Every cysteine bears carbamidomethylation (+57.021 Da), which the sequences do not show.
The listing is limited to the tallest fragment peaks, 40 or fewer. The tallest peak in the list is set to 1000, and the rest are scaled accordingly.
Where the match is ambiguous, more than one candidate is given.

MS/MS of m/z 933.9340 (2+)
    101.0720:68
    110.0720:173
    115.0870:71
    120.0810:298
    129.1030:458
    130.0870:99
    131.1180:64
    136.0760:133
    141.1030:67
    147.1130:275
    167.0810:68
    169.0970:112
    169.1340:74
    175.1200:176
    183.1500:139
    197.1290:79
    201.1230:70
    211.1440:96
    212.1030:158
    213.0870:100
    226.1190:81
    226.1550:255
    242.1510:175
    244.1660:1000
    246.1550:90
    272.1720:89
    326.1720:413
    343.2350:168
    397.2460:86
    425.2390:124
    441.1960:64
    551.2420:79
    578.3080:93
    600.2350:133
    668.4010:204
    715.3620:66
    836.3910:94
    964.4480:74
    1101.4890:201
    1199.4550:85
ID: LQAQHHS(ph)MADPLDVPK - fairly confident, 90%
Modifications: phosphorylation on S7 | Elemental formula: C77H124N23O27PS | Calculated monoisotopic mass: 1865.8495 Da | Bonds covered: 7 of 15 | Protein: Succinate/fumarate mitochondrial transporter (NCU08561, Q7SAV0) | Measured neutral mass: 1865.853 Da
Fragment assignments:
    101.0720:68 "imm. Q"
    110.0720:173 "imm. H"
    115.0870:71 "?"
    120.0810:298 "?"
    129.1030:458 "y1-H2O"
    130.0870:99 "y1-NH3"
    131.1180:64 "?"
    136.0760:133 "?"
    141.1030:67 "?"
    147.1130:275 "y1"
    167.0810:68 "?"
    169.0970:112 "?"
    169.1340:74 "VP-CO internal"
    175.1200:176 "?"
    183.1500:139 "PL-CO internal"
    197.1290:79 "VP internal"
    201.1230:70 "?"
    211.1440:96 "PL internal"
    212.1030:158 "?"
    213.0870:100 "DP internal"
    226.1190:81 "?"
    226.1550:255 "y2-H2O"
    242.1510:175 "b2"
    244.1660:1000 "y2"
    246.1550:90 "?"
    272.1720:89 "?"
    326.1720:413 "DPL internal"
    343.2350:168 "y3"
    397.2460:86 "?"
    425.2390:124 "PLDV internal"
    441.1960:64 "DPLD internal"
    551.2420:79 "b10-H3PO4^2+"
    578.3080:93 "b5"
    600.2350:133 "b10^2+"
    668.4010:204 "y6"
    715.3620:66 "b6"
    836.3910:94 "?"
    964.4480:74 "?"
    1101.4890:201 "b10-H3PO4"
    1199.4550:85 "b10"

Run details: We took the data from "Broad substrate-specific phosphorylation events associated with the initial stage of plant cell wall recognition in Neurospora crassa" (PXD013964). The analysed material came from Neurospora crassa. Proteins were proteolysed with trypsin. Acquisition instrument: Q Exactive.